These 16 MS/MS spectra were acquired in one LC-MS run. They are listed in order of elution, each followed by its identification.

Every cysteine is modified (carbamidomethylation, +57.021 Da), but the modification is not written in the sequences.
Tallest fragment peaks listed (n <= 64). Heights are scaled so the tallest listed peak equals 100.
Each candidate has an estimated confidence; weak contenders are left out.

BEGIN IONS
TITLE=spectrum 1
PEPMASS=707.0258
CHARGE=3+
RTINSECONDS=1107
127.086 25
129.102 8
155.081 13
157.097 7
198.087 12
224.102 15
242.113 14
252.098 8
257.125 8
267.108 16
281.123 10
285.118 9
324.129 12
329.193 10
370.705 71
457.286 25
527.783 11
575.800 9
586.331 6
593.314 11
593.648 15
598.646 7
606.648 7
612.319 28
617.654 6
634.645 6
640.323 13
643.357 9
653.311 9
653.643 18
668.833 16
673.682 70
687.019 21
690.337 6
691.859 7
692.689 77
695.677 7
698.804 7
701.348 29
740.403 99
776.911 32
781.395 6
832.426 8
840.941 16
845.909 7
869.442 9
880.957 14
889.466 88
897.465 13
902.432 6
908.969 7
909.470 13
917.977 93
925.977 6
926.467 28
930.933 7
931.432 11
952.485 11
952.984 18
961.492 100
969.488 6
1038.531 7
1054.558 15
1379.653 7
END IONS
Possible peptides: {"(+43.01)-GPSGPQGIRGDKGEPGEKGPR": "99%"}
Chemical formula: C87H143N31O31
Explained intensity: 74%
Identified fragments:
internal GP-CO: 127.086
internal GP: 155.081
b2: 198.087
internal PSG-H2O: 224.102
internal PSG: 242.113
a3: 257.125
b3-H2O: 267.108
b3: 285.118
b4-H2O: 324.129
y3: 329.193
y7++: 370.705
y4: 457.286
y10++: 527.783
y5: 586.331
y18+++: 612.319
y6: 643.357
y20+++: 673.682
b14++: 690.337
y13++: 691.859
precursor-NH3+++: 701.348
y7: 740.403
y15++: 776.911
y16-NH3++: 832.426
y16++: 840.941
y8: 869.442
y17-NH3++: 880.957
y17++: 889.466
y18-H2O++: 908.969
y18-NH3++: 909.470
y18++: 917.977
y9: 926.467
y19-H2O++: 952.485
y19-NH3++: 952.984
y19++: 961.492
y10: 1054.558
b14: 1379.653

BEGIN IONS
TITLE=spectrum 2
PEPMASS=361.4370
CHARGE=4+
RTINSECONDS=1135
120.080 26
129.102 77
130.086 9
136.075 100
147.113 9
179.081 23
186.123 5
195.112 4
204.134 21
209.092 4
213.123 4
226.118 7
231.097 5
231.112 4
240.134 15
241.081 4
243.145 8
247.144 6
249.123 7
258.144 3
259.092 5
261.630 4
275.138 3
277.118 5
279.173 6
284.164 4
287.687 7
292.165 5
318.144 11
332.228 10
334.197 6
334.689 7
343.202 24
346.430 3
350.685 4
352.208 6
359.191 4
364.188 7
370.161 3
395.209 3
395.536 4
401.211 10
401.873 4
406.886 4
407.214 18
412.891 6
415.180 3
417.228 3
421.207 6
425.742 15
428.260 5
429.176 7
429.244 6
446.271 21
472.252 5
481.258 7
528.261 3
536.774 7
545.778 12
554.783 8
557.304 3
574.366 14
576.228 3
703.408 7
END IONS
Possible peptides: {"(+43.01)-YKEEFEKNKGK": "99%"}
Chemical formula: C64H99N17O21
Explained intensity: 76%
Identified fragments:
imm F: 120.080
y1-H2O: 129.102
y1-NH3: 130.086
imm Y: 136.075
y1: 147.113
a1: 179.081
y2-H2O: 186.123
y2: 204.134
internal EE-CO: 231.097
internal KE-H2O: 240.134
internal EE-H2O: 241.081
internal KN: 243.145
internal EF-CO: 249.123
internal KE: 258.144
internal EE: 259.092
internal EF: 277.118
y5-NH3++: 279.173
y7+++: 284.164
y5++: 287.687
b2-NH3: 318.144
y3: 332.228
y6-H2O++: 343.202
y6++: 352.208
y10+++: 412.891
y7-NH3++: 417.228
y7++: 425.742
y4-H2O: 428.260
y4-NH3: 429.244
y4: 446.271
y8-H2O++: 481.258
y9-H2O++: 545.778
y9++: 554.783
y5: 574.366
b4-NH3: 576.228
y6: 703.408

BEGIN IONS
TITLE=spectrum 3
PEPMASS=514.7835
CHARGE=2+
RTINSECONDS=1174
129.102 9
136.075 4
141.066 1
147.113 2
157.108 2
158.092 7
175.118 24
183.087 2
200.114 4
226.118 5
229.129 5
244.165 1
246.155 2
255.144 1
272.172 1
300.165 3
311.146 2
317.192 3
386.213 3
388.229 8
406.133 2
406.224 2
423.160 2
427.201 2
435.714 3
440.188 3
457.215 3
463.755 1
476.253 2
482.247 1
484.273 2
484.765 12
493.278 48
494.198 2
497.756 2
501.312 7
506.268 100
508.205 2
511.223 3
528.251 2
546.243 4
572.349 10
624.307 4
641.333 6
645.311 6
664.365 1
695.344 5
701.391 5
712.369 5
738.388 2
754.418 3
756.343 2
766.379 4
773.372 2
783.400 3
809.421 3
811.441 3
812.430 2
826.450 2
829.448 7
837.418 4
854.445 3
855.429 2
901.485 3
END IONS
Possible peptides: {"(+43.01)-RQEALAAAR": "99%"}
Chemical formula: C41H73N17O14
Explained intensity: 63%
Identified fragments:
y1-H2O: 157.108
y1-NH3: 158.092
y1: 175.118
b1: 200.114
y2-NH3: 229.129
y2: 246.155
y3-NH3: 300.165
b2-NH3: 311.146
y3: 317.192
y4: 388.229
y8-H2O++: 406.224
b3-NH3: 440.188
b3: 457.215
y5: 501.312
precursor-NH3++: 506.268
b4-NH3: 511.223
b4: 528.251
y6: 572.349
b5-NH3: 624.307
b5: 641.333
b6-NH3: 695.344
y7: 701.391
b6: 712.369
b7-NH3: 766.379
y8-H2O: 811.441
y8-NH3: 812.430
a8: 826.450
y8: 829.448
b8-NH3: 837.418
b8: 854.445

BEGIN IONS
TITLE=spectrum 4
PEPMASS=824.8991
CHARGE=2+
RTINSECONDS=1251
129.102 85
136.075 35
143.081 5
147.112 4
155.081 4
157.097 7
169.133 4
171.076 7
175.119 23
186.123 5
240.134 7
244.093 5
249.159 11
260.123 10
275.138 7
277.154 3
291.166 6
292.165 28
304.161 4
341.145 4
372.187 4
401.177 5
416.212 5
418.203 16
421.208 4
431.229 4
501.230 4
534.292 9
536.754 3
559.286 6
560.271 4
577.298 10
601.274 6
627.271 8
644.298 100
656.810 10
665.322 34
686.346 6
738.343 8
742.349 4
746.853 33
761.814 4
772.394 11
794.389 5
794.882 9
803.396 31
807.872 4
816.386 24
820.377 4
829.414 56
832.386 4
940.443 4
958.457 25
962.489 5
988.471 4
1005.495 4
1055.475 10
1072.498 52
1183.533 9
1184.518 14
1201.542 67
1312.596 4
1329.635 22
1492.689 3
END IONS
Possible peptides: {"(+43.01)-LYKENEGKPENER": "99%"}
Chemical formula: C69H109N21O26
Explained intensity: 83%
Identified fragments:
a1: 129.102
imm Y: 136.075
b1: 157.097
y1: 175.119
internal GK: 186.123
internal EN: 244.093
a2: 292.165
y2: 304.161
internal PEN: 341.145
internal KEN: 372.187
y3-NH3: 401.177
y3: 418.203
internal YKE: 421.208
b3-NH3: 431.229
internal KENE: 501.230
y9++: 536.754
b4-H2O: 559.286
b4-NH3: 560.271
b4: 577.298
y10++: 601.274
y5-NH3: 627.271
y5: 644.298
y11-NH3++: 656.810
y11++: 665.322
y12-NH3++: 738.343
y12++: 746.853
y6: 772.394
precursor-NH3++: 816.386
b6: 820.377
y7: 829.414
y8-H2O: 940.443
y8: 958.457
b8-NH3: 988.471
b8: 1005.495
y9-NH3: 1055.475
y9: 1072.498
y10-H2O: 1183.533
y10-NH3: 1184.518
y10: 1201.542
y11: 1329.635
y12: 1492.689

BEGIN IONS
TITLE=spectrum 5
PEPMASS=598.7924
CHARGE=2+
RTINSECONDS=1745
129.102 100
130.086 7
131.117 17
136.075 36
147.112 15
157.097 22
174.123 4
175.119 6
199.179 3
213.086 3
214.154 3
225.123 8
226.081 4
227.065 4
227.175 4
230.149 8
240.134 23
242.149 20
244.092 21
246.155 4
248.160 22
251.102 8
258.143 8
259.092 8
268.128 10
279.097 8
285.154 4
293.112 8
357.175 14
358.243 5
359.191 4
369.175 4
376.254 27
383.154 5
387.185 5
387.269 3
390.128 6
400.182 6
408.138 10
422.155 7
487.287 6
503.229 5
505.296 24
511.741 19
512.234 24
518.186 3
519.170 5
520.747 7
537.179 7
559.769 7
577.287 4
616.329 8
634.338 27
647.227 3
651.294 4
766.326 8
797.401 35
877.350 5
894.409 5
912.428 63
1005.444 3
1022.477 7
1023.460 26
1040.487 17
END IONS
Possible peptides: {"(+43.01)-LQDYEEKTK": "99%"}
Chemical formula: C51H81N13O20
Explained intensity: 81%
Identified fragments:
a1: 129.102
y1-NH3: 130.086
imm Y: 136.075
y1: 147.112
b1: 157.097
y2-H2O: 230.149
internal EK-H2O: 240.134
internal QD: 244.092
y2: 248.160
internal DY-CO: 251.102
internal EK: 258.143
internal EE: 259.092
b2-NH3: 268.128
internal DY: 279.097
b2: 285.154
internal YE: 293.112
y3-H2O: 358.243
internal EKT: 359.191
internal EEK-H2O: 369.175
y3: 376.254
b3-NH3: 383.154
internal EEK: 387.185
internal DYE-H2O: 390.128
b3: 400.182
internal DYE: 408.138
internal YEE: 422.155
y4-H2O: 487.287
y4: 505.296
y8-H2O++: 511.741
y8-NH3++: 512.234
y8++: 520.747
internal DYEE: 537.179
y5-H2O: 616.329
y5: 634.338
y6: 797.401
y7: 912.428
y8-H2O: 1022.477
y8-NH3: 1023.460
y8: 1040.487

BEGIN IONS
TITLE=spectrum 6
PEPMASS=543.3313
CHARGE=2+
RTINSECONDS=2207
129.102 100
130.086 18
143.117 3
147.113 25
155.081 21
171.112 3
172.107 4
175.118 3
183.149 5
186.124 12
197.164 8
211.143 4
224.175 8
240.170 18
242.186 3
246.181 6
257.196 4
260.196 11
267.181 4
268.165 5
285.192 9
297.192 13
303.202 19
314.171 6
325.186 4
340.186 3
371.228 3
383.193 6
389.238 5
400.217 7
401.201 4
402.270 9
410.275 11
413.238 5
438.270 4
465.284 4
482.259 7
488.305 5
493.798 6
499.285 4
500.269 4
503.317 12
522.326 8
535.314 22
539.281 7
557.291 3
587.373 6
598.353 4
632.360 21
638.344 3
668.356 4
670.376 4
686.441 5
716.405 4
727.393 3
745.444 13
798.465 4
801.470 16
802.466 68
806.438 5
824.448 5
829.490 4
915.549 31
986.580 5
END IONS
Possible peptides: {"(+42.01)-KIGLETVGVK": "99%"}
Chemical formula: C49H88N12O15
Explained intensity: 52%
Identified fragments:
y1-H2O: 129.102
y1-NH3: 130.086
a1: 143.117
y1: 147.113
b1: 171.112
y2: 246.181
y3-H2O: 285.192
y3: 303.202
internal GLET: 401.201
y4: 402.270
internal IGLE: 413.238
y5: 503.317
y6: 632.360
y7: 745.444
y8: 802.466
y9: 915.549

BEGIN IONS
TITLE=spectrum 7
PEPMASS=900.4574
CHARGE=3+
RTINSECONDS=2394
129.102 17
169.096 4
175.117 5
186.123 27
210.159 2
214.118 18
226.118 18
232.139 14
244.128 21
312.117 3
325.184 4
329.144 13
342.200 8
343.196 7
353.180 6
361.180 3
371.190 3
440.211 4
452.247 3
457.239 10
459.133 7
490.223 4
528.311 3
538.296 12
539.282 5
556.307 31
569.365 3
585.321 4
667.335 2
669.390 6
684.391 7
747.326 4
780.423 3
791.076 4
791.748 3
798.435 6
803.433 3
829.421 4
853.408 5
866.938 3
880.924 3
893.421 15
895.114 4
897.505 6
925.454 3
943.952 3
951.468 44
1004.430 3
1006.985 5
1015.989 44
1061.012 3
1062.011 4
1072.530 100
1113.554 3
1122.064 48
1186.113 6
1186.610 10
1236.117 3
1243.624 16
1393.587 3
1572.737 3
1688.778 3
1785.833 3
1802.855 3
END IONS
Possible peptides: {"NVDKVLEVPPVVYSRQEQEEEGR": "99%"}
Chemical formula: C116H187N33O41
Explained intensity: 82%
Identified fragments:
y1: 175.117
a2: 186.123
b2: 214.118
y2: 232.139
internal DK: 244.128
b3-NH3: 312.117
b3: 329.144
internal VLE: 342.200
internal VDK: 343.196
y3: 361.180
b4-NH3: 440.211
b4: 457.239
y4: 490.223
a5: 528.311
b5-H2O: 538.296
b5-NH3: 539.282
b5: 556.307
b6: 669.390
y6: 747.326
b7-H2O: 780.423
y20+++: 791.076
b7: 798.435
y21+++: 829.421
y14++: 853.408
y15-NH3++: 893.421
b8: 897.505
y16++: 951.468
y8: 1004.430
y17-H2O++: 1006.985
y17++: 1015.989
y18++: 1072.530
y19-NH3++: 1113.554
y19++: 1122.064
y20++: 1186.113
y20++ M+1: 1186.610
y21++: 1243.624
y11-NH3: 1393.587
y14-NH3: 1688.778
y15-NH3: 1785.833
y15: 1802.855

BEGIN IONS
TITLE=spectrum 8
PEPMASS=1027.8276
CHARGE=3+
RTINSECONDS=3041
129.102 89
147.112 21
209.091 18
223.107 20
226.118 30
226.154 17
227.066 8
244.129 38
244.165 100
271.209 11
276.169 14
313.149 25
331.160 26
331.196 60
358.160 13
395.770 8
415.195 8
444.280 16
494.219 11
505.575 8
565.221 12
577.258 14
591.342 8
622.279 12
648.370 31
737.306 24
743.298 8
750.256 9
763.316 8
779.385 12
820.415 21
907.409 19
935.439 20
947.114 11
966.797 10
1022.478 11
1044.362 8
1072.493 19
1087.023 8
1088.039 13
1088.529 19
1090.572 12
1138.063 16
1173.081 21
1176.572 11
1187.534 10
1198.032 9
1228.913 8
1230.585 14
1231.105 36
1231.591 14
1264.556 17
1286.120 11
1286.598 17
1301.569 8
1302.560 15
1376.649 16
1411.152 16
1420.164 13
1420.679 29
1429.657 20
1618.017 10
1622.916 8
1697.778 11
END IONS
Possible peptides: {"DKSYQDAVLEDIFKKNDHDGDGFISPK": "99%"}
Chemical formula: C136H205N35O47
Explained intensity: 65%
Identified fragments:
y1-H2O: 129.102
y1: 147.112
b2-H2O: 226.118
y2-H2O: 226.154
b2: 244.129
y2: 244.165
internal FK: 276.169
b3-H2O: 313.149
b3: 331.160
y3: 331.196
internal LED: 358.160
y4: 444.280
b4: 494.219
y5: 591.342
b5: 622.279
y6: 648.370
b6: 737.306
y14++: 779.385
y8: 820.415
b8: 907.409
y9: 935.439
y18-H2O++: 1022.478
y10: 1072.493
y19++: 1088.039
y21++: 1173.081
y11: 1187.534
y22++: 1230.585
b11: 1264.556
y23-NH3++: 1286.120
y12: 1301.569
b25-NH3++: 1411.152
y13: 1429.657

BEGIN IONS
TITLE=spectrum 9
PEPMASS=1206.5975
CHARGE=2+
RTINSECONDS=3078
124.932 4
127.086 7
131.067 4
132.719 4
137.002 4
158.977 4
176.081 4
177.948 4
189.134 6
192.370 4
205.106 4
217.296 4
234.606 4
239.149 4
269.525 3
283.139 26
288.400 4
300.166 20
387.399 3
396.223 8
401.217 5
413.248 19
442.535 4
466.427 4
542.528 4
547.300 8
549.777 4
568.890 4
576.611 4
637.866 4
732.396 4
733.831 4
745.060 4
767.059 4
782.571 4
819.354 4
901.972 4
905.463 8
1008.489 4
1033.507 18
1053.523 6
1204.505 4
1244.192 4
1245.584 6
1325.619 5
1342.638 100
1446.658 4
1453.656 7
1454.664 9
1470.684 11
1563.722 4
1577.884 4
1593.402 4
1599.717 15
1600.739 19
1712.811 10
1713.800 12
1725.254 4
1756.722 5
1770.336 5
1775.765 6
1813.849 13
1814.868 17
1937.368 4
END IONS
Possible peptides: {"(+43.01)-KQIWTLEQPPDEAGSAAVCLR": "98%"}
Chemical formula: C104H166N30O34S
Explained intensity: 58%
Identified fragments:
b2-NH3: 283.139
b2: 300.166
b3-NH3: 396.223
internal IWT: 401.217
b3: 413.248
y4: 547.300
y10: 1033.507
b8-NH3: 1053.523
y12: 1245.584
y13-NH3: 1325.619
y13: 1342.638
y14-NH3: 1453.656
y14-NH3 M+1: 1454.664
y14: 1470.684
y15: 1599.717
y16: 1712.811
y16 M+1: 1713.800
y17: 1813.849

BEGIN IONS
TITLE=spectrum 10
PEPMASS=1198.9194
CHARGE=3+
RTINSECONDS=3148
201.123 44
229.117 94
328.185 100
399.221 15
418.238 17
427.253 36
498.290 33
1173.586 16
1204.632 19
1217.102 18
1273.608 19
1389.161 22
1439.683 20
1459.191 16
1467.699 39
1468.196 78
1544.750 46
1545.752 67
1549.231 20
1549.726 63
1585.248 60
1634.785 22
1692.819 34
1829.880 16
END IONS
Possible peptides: {"DLVVAYGTTENSPVTFAHFPEDTVEQ(+0.98)KAESVGR": "90%"}
Chemical formula: C158H240N40O56
Explained intensity: 76%
Identified fragments:
a2: 201.123
b2: 229.117
b3: 328.185
y4: 418.238
b4: 427.253
b5: 498.290
y11: 1204.632
y23++: 1273.608
y27-NH3++: 1459.191
y27++: 1467.699
y27++ M+1: 1468.196
y14: 1545.752
y28++: 1549.231
y28++ M+1: 1549.726
y15: 1692.819
y16: 1829.880

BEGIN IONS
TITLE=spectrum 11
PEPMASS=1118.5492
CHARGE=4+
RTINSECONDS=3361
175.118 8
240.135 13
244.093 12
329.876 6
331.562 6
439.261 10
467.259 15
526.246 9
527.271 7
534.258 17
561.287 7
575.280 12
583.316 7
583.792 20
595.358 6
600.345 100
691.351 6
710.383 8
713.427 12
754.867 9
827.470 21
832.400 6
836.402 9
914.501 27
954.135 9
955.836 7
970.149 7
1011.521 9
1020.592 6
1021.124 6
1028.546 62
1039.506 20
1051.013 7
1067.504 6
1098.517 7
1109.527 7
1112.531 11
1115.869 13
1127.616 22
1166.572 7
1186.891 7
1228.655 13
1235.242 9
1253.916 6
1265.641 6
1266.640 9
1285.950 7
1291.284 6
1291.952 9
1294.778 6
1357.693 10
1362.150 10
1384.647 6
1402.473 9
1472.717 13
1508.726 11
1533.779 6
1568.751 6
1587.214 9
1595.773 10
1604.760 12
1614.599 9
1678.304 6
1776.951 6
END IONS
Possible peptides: {"(-17.03)-QKQVKDNENVVNEYSSELEKHQLYIDETVNSNIPTNLR": "90%"}
Chemical formula: C192H304N54O69
Explained intensity: 66%
Identified fragments:
y1: 175.118
b2: 240.135
internal NE: 244.093
b4: 467.259
b9++: 534.258
b10-NH3++: 575.280
y5-NH3: 583.316
b10++: 583.792
b5: 595.358
y5: 600.345
b6: 710.383
y6: 713.427
b13++: 754.867
y7: 827.470
b14++: 836.402
y8: 914.501
y9-NH3: 1011.521
y9: 1028.546
a9: 1039.506
b9: 1067.504
y10: 1127.616
b10: 1166.572
y11: 1228.655
b11: 1265.641
b11 M+1: 1266.640
b33+++: 1291.284
y12: 1357.693
b23++: 1362.150
y13: 1472.717
b13: 1508.726

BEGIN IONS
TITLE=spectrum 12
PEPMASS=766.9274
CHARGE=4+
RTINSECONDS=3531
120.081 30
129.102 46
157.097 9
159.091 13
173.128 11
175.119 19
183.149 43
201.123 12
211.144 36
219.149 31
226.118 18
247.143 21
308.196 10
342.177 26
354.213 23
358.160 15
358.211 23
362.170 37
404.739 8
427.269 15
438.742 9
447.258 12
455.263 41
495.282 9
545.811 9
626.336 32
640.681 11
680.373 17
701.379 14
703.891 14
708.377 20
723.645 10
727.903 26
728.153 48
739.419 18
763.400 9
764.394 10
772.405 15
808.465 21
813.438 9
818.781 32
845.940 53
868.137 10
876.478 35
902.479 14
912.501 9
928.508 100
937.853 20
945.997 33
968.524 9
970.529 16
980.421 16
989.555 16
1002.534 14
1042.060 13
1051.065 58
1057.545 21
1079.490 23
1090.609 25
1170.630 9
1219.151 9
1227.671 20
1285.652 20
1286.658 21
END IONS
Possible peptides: {"(+43.01)-IPPLFPQKPLSLFQTSHTLHLSHLNR": "95%"}
Chemical formula: C142H222N40O36
Explained intensity: 65%
Identified fragments:
imm F: 120.081
a1: 129.102
b1: 157.097
internal LS-CO: 173.128
y1: 175.119
internal PL-CO: 183.149
internal LS: 201.123
internal PL: 211.144
internal PQ: 226.118
y6+++: 247.143
internal PPL: 308.196
internal PQK: 354.213
internal PLF: 358.211
y7++: 438.742
internal PPLF: 455.263
y8++: 495.282
y9++: 545.811
y5: 626.336
internal PPLFPQ: 680.373
y12++: 708.377
y25++++: 727.903
y25++++ M+1: 728.153
y6: 739.419
y13-H2O++: 763.400
y13++: 772.405
y21+++: 818.781
y14++: 845.940
y7: 876.478
y15++: 902.479
y24+++: 937.853
y16++: 945.997
y8: 989.555
y17++: 1002.534
y18-H2O++: 1042.060
y18++: 1051.065
y9: 1090.609
y20-NH3++: 1170.630
y21-NH3++: 1219.151
y10: 1227.671

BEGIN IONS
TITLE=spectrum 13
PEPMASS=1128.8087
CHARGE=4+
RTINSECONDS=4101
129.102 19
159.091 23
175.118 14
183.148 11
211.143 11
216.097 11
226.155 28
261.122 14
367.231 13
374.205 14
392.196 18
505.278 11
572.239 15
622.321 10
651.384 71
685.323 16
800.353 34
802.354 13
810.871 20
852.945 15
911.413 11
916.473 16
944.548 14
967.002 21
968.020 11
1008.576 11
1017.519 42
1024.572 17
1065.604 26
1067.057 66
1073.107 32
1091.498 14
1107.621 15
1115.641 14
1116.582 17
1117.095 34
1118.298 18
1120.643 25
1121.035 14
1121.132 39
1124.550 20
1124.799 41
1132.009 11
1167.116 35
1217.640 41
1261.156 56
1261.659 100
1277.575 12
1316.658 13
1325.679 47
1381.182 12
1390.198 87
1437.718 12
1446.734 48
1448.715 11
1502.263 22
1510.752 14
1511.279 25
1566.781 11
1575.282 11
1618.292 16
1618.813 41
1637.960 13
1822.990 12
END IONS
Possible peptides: {"(+43.01)-NREELDKYWSQQIEESTTVVTTQSAEVGAAETTLTELRR": "90%"}
Chemical formula: C190H307N55O72
Explained intensity: 59%
Identified fragments:
imm W: 159.091
y1: 175.118
internal SQ: 216.097
b4: 572.239
b5: 685.323
b6: 800.353
b12-NH3++: 802.354
b12++: 810.871
b7-NH3: 911.413
y17++: 916.473
y18++: 967.002
y19++: 1017.519
y20++: 1067.057
b8: 1091.498
y21++: 1116.582
precursor-NH3++++: 1124.550
precursor-NH3++++ M+1: 1124.799
b18-H2O++: 1132.009
y22++: 1167.116
y23++: 1217.640
y24++: 1261.156
y24++ M+1: 1261.659
b9: 1277.575
y25-H2O++: 1316.658
y25++: 1325.679
y26-H2O++: 1381.182
y26++: 1390.198
y27-H2O++: 1437.718
y27++: 1446.734
y28-NH3++: 1502.263
y28++: 1510.752
y30++: 1618.292

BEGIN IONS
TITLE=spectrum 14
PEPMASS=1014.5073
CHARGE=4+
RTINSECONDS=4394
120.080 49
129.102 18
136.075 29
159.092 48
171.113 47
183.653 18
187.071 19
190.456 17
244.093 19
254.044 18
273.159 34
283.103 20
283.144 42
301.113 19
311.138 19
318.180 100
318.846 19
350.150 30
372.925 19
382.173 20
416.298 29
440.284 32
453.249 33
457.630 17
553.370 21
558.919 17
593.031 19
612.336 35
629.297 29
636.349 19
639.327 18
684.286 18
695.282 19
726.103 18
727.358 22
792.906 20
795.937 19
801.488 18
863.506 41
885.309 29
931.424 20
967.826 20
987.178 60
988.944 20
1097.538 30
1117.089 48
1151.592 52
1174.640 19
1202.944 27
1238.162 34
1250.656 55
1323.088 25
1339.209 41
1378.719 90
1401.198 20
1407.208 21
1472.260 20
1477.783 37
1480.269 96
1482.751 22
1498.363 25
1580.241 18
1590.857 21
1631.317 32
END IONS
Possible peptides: {"VAFYWEGNEPGETTQITYHQLLVQVCQFSNVLRK": "90%"}
Chemical formula: C184H276N48O54S
Explained intensity: 55%
Identified fragments:
imm F: 120.080
y1-H2O: 129.102
imm Y: 136.075
imm W: 159.092
b2: 171.113
internal EG: 187.071
internal NE: 244.093
internal EGN-H2O: 283.103
internal FY-CO: 283.144
internal EGN: 301.113
internal FY: 311.138
b3: 318.180
internal YW: 350.150
internal AFY: 382.173
y3: 416.298
internal LVQV: 440.284
y13++: 795.937
y7: 863.506
y25+++: 987.178
y18++: 1117.089
y9: 1151.592
y10: 1250.656
y11: 1378.719
y12: 1477.783
y25++: 1480.269
y13: 1590.857

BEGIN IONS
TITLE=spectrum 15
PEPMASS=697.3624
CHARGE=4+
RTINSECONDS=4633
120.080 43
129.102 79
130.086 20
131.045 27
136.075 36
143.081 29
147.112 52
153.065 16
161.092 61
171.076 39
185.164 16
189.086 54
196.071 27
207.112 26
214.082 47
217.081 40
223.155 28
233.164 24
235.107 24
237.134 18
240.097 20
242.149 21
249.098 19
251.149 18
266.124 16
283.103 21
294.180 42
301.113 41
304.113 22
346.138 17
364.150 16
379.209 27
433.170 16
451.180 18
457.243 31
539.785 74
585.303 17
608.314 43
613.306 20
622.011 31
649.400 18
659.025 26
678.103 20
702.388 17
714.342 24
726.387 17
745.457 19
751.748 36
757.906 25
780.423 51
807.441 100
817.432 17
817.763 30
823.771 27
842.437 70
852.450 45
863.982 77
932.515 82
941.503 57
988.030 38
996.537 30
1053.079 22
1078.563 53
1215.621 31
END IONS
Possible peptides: {"(+43.01)-STSESFIQHIVSLVHHVKEQYFK": "99%"}
Chemical formula: C127H192N34O37
Explained intensity: 81%
Identified fragments:
imm F: 120.080
y1-H2O: 129.102
y1-NH3: 130.086
b1: 131.045
imm Y: 136.075
y1: 147.112
internal TS-CO: 161.092
internal TS-H2O: 171.076
internal TS: 189.086
internal SF-CO: 207.112
b2-H2O: 214.082
internal SE: 217.081
internal HI-CO: 223.155
internal SF: 235.107
internal VH: 237.134
internal IQ: 242.149
internal HI: 251.149
internal QH: 266.124
y2: 294.180
b3-H2O: 301.113
internal SES: 304.113
internal ESF-H2O: 346.138
internal ESF: 364.150
internal IQH: 379.209
internal SESF: 451.180
y3: 457.243
y8++: 539.785
y4: 585.303
y9++: 608.314
y15+++: 622.011
y17+++: 702.388
y5: 714.342
y12++: 757.906
y19+++: 780.423
y13++: 807.441
y6: 842.437
y21+++: 852.450
y14++: 863.982
y15++: 932.515
y7: 941.503
y16-NH3++: 988.030
y16++: 996.537
y17++: 1053.079
y8: 1078.563
y9: 1215.621

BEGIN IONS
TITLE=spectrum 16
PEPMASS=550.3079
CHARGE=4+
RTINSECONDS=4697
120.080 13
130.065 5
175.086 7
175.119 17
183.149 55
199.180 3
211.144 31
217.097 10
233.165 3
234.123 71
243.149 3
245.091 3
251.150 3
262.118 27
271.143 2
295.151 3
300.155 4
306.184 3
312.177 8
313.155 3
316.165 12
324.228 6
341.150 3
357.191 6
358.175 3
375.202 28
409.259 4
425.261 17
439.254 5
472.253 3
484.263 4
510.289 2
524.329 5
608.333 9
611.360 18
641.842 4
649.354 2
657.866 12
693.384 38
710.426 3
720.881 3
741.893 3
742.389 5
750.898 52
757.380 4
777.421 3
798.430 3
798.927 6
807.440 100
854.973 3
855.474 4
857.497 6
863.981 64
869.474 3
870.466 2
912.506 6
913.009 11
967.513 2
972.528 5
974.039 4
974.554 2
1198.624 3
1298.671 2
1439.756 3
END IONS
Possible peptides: {"NFLPLLDAVSRDFVSVLHR": "99%"}
Chemical formula: C101H160N28O27
Explained intensity: 88%
Identified fragments:
imm F: 120.080
y1: 175.119
internal LP-CO: 183.149
internal LP: 211.144
a2: 234.123
b2-NH3: 245.091
internal LH: 251.150
b2: 262.118
y2-NH3: 295.151
internal LDA: 300.155
y5++: 306.184
y2: 312.177
internal LPL: 324.228
b3-H2O: 357.191
b3-NH3: 358.175
b3: 375.202
y3: 425.261
internal PLLD: 439.254
b4: 472.253
internal PLLDA: 510.289
y4: 524.329
y10++: 608.333
y5: 611.360
y11-NH3++: 649.354
y11++: 657.866
y12++: 693.384
y6: 710.426
y13-H2O++: 741.893
y13-NH3++: 742.389
y13++: 750.898
y14-H2O++: 798.430
y14-NH3++: 798.927
y14++: 807.440
y15-H2O++: 854.973
y15-NH3++: 855.474
y7: 857.497
y15++: 863.981
y16++: 912.506
y16++ M+1: 913.009
y8: 972.528
y10-NH3: 1198.624

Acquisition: Species sampled: Homo sapiens. Sample details: clinical group: histologically normal; time: fetal; material: testis; extract: basic reversed-phase peptide fractionation; method: basic reversed-phase fractionation, LTQ Orbitrap Elite; fraction: 04. Enzyme used for proteolysis: trypsin. The fragmentation method was HCD.